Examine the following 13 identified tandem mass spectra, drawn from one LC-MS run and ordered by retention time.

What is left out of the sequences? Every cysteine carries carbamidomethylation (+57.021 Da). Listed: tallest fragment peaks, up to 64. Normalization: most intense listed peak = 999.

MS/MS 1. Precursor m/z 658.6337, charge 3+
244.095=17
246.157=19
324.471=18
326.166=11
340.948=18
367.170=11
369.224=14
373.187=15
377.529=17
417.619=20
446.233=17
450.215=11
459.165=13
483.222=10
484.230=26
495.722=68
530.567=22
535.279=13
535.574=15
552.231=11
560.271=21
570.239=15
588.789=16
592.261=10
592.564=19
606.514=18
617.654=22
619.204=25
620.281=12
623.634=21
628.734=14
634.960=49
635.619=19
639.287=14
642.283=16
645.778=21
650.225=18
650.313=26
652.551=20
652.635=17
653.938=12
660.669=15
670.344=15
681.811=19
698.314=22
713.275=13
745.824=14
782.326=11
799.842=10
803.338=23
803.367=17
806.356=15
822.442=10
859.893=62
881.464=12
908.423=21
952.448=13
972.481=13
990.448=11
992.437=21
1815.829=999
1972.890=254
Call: ASPLDEDAGKPSADADTDAK
Match confidence: fairly confident
What each peak is:
620.281,y6
806.356,y8
990.448,y10
495.722,y10^2+
745.824,y15^2+
803.338,y16^2+
859.893,y17^2+
1815.829,y18
908.423,y18^2+
634.960,y19^3+
484.230,b10-NH3^2+
652.635,precursor-H2O^3+
244.095,int DAG
570.239,int PLDED

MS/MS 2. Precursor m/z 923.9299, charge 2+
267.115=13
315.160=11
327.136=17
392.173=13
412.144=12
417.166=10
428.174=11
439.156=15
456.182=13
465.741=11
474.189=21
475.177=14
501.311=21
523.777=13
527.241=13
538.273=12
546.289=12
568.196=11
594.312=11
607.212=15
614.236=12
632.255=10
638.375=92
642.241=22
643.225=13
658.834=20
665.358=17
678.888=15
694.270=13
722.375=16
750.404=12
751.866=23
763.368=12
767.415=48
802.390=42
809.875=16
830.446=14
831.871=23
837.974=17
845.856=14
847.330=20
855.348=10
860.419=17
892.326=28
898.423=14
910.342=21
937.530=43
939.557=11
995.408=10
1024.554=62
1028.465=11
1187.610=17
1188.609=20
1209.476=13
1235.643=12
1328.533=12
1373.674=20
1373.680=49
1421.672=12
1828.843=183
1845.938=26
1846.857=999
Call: ENTEGEYSGLEHQVVR
Match confidence: confident
What each peak is:
501.311,y4
638.375,y5
767.415,y6
937.530,y8
1024.554,y9
1187.610,y10
594.312,y10^2+
658.834,y11^2+
1373.680,y12
751.866,y13^2+
802.390,y14^2+
910.342,b8
642.241,b6-H2O
643.225,b6-NH3
892.326,b8-H2O
1328.533,b12-H2O
1846.857,precursor
1188.609,y10 iso1

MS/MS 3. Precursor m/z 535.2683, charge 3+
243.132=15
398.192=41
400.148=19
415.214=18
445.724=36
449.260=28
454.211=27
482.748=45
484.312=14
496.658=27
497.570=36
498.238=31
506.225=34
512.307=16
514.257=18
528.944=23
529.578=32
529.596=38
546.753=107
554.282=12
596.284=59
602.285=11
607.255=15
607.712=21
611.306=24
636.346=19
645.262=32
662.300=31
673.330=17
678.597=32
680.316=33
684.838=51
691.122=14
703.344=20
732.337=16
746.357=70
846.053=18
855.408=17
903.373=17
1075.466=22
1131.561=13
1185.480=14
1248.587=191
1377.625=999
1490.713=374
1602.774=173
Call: ILEGVSDIRDESDR
Match confidence: confident
What each peak is:
506.225,y4
445.724,y7^2+
546.753,y9^2+
596.284,y10^2+
1248.587,y11
1377.625,y12
1490.713,y13
512.307,b5
1075.466,y9-NH3
680.316,y12-H2O^2+
484.312,a5
529.596,precursor-NH3^3+

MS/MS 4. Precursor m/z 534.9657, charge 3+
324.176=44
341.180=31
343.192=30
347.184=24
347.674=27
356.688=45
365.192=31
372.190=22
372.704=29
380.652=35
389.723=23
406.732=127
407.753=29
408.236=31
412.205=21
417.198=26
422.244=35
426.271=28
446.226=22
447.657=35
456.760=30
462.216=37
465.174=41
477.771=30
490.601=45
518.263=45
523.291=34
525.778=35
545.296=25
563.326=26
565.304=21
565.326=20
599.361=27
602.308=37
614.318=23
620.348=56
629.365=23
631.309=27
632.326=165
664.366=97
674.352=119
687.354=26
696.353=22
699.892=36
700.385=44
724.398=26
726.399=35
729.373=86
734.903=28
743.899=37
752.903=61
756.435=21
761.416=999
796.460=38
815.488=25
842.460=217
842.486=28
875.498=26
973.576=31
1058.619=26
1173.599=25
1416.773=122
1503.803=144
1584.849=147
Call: VSTEKSPLPTATFPK
Match confidence: confident
What each peak is:
664.366,y6
761.416,y7
1416.773,y13
1503.803,y14
417.198,b4
545.296,b5
632.326,b6
729.373,b7
365.192,b7^2+
842.460,b8
324.176,y6-NH3^2+
372.704,y7-NH3^2+
477.771,y9-NH3^2+
699.892,y13-H2O^2+
743.899,y14-NH3^2+
614.318,b6-H2O
426.271,int KSPL
446.226,int STEK
518.263,int PTATF

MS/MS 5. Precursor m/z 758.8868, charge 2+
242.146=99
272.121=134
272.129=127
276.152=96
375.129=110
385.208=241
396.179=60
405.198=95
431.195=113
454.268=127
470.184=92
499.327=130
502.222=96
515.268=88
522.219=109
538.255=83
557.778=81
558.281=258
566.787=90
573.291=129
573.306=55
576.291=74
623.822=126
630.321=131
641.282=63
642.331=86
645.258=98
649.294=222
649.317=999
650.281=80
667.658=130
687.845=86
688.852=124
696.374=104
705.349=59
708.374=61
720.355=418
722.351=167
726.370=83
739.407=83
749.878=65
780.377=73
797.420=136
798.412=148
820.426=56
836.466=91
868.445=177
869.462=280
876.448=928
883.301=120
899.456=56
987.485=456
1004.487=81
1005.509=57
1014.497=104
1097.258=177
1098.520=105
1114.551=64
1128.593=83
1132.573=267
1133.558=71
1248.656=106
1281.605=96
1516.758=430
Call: AAELQQGVAPFEEK
Match confidence: confident
What each peak is:
276.152,y2
405.198,y3
649.317,y5
720.355,y6
876.448,y8
1004.487,y9
1132.573,y10
566.787,y10^2+
687.845,y12^2+
272.121,b3
385.208,b4
797.420,b8
868.445,b9
987.485,y9-NH3
1114.551,y10-H2O
557.778,y10-H2O^2+
558.281,y10-NH3^2+
780.377,b8-NH3
749.878,precursor-H2O^2+
1516.758,precursor

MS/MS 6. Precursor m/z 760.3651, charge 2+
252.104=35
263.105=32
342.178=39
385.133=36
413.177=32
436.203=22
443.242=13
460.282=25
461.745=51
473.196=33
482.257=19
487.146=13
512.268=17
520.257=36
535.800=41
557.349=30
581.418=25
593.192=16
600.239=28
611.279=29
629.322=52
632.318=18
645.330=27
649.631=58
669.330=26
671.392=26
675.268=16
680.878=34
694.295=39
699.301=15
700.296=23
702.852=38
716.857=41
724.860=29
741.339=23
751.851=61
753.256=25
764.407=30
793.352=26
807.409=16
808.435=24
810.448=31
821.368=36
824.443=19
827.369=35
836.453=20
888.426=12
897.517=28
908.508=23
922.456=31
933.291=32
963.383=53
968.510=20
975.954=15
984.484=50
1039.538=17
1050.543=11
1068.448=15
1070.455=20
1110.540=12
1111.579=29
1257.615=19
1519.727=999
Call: DFFSTNHNPVSVR
Match confidence: confident
What each peak is:
460.282,y4
557.349,y5
671.392,y6
808.435,y7
461.745,y8^2+
512.268,y9^2+
1257.615,y11
629.322,y11^2+
702.852,y12^2+
263.105,b2
963.383,b8
694.295,b6-H2O
473.196,b8-H2O^2+
751.851,precursor-NH3^2+
1519.727,precursor

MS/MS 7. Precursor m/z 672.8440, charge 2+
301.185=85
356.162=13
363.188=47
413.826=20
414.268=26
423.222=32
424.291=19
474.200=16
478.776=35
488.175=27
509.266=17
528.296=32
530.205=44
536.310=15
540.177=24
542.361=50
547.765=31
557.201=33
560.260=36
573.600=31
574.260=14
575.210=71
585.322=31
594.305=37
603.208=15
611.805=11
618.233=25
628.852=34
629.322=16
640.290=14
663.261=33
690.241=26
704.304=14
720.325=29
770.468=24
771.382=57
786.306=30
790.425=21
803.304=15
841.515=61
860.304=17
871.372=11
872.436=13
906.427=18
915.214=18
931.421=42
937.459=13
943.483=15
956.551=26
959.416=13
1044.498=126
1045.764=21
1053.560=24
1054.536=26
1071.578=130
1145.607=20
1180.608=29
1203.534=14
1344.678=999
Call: SWDDADLKLPGK
Match confidence: confident
What each peak is:
301.185,y3
414.268,y4
542.361,y5
770.468,y7
841.515,y8
956.551,y9
478.776,y9^2+
1071.578,y10
629.322,y11^2+
575.210,b5
690.241,b6
931.421,b8
1044.498,b9
1053.560,y10-H2O
1054.536,y10-NH3
557.201,b5-H2O
1344.678,precursor
488.175,int WDDA

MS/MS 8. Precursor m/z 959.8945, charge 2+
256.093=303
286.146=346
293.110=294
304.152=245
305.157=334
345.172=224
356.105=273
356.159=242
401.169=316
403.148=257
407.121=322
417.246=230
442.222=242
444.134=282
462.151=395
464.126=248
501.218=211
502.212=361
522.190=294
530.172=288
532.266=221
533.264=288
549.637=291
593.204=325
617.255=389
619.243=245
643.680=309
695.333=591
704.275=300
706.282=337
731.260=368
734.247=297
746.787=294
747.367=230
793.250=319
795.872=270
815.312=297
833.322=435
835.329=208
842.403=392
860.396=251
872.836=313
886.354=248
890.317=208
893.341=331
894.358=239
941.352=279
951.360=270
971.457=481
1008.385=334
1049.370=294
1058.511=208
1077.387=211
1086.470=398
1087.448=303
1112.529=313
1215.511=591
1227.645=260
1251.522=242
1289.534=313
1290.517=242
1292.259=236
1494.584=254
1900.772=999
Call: GVSEEDSEDEFYDIER
Match confidence: confident
What each peak is:
417.246,y3
532.266,y4
695.333,y5
842.403,y6
971.457,y7
1086.470,y8
1215.511,y9
502.212,b5
704.275,b7
833.322,b8
1077.387,b10
286.146,y2-H2O
872.836,y14-H2O^2+
815.312,b8-H2O

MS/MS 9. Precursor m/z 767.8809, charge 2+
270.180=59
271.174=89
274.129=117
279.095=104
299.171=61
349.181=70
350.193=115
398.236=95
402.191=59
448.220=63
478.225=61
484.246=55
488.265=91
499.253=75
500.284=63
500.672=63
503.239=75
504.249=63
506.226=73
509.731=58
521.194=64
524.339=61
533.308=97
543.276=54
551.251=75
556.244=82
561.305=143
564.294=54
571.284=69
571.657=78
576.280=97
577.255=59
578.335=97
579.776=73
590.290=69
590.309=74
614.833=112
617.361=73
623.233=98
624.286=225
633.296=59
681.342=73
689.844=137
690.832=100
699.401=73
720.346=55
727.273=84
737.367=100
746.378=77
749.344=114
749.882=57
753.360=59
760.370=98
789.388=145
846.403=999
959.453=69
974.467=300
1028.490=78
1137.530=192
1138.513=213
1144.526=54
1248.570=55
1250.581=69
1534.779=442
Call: VGLQYQGPEVDAMK
Match confidence: fairly confident
What each peak is:
789.388,y7
846.403,y8
974.467,y9
1137.530,y10
633.296,y11^2+
689.844,y12^2+
270.180,b3
398.236,b4
561.305,b5
746.378,b7
1248.570,y11-NH3
624.286,y11-H2O^2+
533.308,a5
299.171,int GLQ

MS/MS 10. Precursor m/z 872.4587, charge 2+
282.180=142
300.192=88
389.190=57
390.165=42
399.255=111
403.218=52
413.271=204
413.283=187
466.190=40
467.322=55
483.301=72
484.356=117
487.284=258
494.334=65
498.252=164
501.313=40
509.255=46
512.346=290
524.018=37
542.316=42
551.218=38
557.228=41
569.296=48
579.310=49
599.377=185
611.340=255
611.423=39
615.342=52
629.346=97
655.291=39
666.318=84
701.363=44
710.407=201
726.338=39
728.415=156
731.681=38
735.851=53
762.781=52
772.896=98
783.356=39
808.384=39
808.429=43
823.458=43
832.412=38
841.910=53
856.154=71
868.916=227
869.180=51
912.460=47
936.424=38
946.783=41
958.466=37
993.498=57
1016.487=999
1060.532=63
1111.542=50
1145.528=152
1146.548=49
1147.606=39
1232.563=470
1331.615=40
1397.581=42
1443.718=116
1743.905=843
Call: LSVLVSEPSTDEPVGSK
Match confidence: fairly confident
What each peak is:
487.284,y5
832.412,y8
1016.487,y10
1145.528,y11
1232.563,y12
1331.615,y13
666.318,y13^2+
300.192,b3
413.271,b4
512.346,b5
599.377,b6
728.415,b7
282.180,b3-H2O
494.334,b5-H2O
710.407,b7-H2O
1743.905,precursor

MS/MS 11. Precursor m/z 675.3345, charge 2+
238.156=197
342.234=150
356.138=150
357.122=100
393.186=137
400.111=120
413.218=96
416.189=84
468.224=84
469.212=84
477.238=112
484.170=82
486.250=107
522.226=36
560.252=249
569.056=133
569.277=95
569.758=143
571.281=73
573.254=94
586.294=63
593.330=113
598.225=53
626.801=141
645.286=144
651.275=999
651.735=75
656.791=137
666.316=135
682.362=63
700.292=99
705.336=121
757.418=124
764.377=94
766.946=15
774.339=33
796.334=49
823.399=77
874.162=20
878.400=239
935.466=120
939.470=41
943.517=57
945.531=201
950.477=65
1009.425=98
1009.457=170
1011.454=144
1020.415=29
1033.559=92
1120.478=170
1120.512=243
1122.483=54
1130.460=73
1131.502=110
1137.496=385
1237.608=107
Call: VIQMNIEESMR
Match confidence: confident
What each peak is:
393.186,y3
522.226,y4
651.275,y5
878.400,y7
1009.457,y8
1137.496,y9
586.294,b5
1120.478,y9-NH3
560.252,y9-H2O^2+
569.277,b5-NH3
682.362,b6-NH3
939.470,b8-H2O
666.316,precursor-H2O^2+

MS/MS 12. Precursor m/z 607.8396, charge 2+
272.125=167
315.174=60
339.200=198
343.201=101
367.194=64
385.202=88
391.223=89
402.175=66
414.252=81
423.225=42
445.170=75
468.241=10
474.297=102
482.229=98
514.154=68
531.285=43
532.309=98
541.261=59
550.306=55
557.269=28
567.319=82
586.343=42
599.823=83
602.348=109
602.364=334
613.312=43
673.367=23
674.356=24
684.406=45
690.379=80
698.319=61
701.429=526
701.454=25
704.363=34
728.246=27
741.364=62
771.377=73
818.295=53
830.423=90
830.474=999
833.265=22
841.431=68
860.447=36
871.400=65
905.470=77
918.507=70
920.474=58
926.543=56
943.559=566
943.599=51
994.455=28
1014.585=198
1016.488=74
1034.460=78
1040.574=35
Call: EAALEVQSLVR
Match confidence: confident
What each peak is:
474.297,y4
602.364,y5
701.429,y6
830.474,y7
943.559,y8
1014.585,y9
272.125,b3
385.202,b4
613.312,b6
741.364,b7
1040.574,b10
684.406,y6-NH3
926.543,y8-NH3
367.194,b4-H2O

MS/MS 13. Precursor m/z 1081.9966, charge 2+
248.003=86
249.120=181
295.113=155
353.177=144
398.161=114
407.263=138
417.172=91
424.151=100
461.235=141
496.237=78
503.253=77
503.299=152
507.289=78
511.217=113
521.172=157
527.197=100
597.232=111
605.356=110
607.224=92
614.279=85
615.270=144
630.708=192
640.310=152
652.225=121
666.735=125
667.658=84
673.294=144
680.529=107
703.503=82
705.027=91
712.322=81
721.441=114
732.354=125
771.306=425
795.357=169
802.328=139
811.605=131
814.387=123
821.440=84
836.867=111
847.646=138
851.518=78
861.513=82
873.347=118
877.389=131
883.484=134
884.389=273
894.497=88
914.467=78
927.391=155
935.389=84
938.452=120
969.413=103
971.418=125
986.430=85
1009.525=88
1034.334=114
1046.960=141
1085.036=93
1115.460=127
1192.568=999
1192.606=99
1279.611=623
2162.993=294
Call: YMEAFELSPEESEDVLFK
Match confidence: fairly confident
What each peak is:
407.263,y3
1192.568,y10
1279.611,y11
640.310,y11^2+
295.113,b2
424.151,b3
771.306,b6
884.389,b7
971.418,b8
2162.993,precursor

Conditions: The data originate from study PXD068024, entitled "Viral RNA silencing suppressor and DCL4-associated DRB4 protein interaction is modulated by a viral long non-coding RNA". Sample from Nicotiana benthamiana. Agroinfiltrated leaves; biotin 200 µM for 6 h; RIPA lysis, desalting, streptavidin bead enrichment, on-bead trypsin digestion; nanoElute 2 with timsTOF Pro 2, DDA. Anti-Flag immunoprecipitation runs on Q Exactive Plus. Sample details: material: leaf; treatment: TurboID-EYFP-p14 (bait); extract: streptavidin enrichment of biotinylated proteins; dose: 200 µM biotin; time: 40 h post-infiltration plus 6 h biotin; method: timsTOF Pro 2, DDA. Peptides were generated by digestion with trypsin.